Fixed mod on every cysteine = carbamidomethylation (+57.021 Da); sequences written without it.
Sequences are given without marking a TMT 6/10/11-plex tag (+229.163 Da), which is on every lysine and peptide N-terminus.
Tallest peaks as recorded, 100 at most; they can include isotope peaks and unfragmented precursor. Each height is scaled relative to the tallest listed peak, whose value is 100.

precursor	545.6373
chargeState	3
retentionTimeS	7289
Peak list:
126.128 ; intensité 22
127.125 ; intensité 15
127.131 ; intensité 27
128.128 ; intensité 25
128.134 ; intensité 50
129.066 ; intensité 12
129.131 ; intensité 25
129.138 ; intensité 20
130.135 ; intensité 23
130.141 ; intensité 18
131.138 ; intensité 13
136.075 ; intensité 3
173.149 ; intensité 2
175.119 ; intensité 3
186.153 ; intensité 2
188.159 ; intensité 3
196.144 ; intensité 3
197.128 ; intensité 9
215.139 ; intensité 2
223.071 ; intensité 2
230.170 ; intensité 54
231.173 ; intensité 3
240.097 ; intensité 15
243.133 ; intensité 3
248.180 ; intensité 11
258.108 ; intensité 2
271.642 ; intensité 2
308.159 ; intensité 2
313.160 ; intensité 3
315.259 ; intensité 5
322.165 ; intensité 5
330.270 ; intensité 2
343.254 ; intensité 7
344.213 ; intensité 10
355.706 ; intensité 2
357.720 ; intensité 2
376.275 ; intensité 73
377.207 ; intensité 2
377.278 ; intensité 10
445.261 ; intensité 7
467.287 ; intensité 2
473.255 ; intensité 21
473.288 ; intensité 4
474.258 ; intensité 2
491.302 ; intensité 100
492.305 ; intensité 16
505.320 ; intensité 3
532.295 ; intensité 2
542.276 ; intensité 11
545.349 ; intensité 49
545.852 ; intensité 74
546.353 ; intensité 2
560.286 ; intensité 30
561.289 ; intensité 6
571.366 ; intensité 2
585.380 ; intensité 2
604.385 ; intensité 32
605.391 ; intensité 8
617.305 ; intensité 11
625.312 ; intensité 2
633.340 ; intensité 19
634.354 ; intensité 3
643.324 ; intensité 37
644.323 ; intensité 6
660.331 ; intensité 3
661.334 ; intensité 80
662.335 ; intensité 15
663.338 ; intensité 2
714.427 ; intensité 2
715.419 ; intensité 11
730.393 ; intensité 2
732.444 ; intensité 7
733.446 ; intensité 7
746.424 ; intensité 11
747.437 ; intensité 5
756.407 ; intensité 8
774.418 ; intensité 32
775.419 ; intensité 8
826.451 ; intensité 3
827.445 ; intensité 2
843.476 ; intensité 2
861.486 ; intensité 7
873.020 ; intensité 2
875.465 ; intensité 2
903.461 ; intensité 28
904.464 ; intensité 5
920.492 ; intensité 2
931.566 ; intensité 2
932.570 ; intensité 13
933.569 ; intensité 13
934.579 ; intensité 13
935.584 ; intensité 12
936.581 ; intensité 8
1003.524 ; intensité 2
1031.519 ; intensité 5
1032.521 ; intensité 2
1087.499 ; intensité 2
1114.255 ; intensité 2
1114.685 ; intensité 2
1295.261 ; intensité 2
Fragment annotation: tag reporter 126.128; tag reporter 127.125; tag reporter 127.131; tag reporter 128.128; tag reporter 128.134; tag reporter 129.131; tag reporter 129.138; tag reporter 130.135; tag reporter 130.141; tag reporter 131.138; int TI-H2O 197.128; int TI 215.139; intact tag 230.170; intact tag isotope 231.173; int EQ-H2O 240.097; int IE 243.133; int EQ 258.108; b1 344.213; y4-H2O(2+) 357.720; y1 376.275; y1 isotope 377.278; a2 445.261; b2 473.255; y2-H2O 473.288; b2 isotope 474.258; y2 491.302; y2 isotope 492.305; a3 532.295; b3-H2O 542.276; b3 560.286; b3 isotope 561.289; y3 604.385; y3 isotope 605.391; a4 633.340; b4-H2O 643.324; b4-H2O isotope 644.323; b4 661.334; b4 isotope 662.335; b4 2nd isotope 663.338; y4-H2O 714.427; y4-NH3 715.419; y4 732.444; a5 746.424; b5-H2O 756.407; b5 774.418; b5 isotope 775.419; y5-H2O 843.476; y5 861.486; a6 875.465; b6 903.461; b6 isotope 904.464; a7 1003.524; b7 1031.519; b7 isotope 1032.521
Matches:
  NESTIEQIDK (prob. 99%)
Explained intensity: 75%
Cleavages seen: 9 of 9
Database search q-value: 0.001
Neutral mass: 1633.890 Da
Order not fixed by the main ion series: none

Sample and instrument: The origin of the sample is Homo sapiens. Proteogenomic study of lung adenocarcinoma in never-smokers lacking EGFR and ALK alterations, integrating genome, transcriptome and TMT-based proteome and phosphoproteome of tumors and adjacent normal tissue. Tumors were classified into proliferation, immune, angiogenesis and metabolism subgroups with distinct outcomes. Each run is one high-pH fraction of a TMT 10-plex set mixing several patients' samples. The enzyme used for digestion was trypsin. Data were collected with HCD fragmentation on Q Exactive.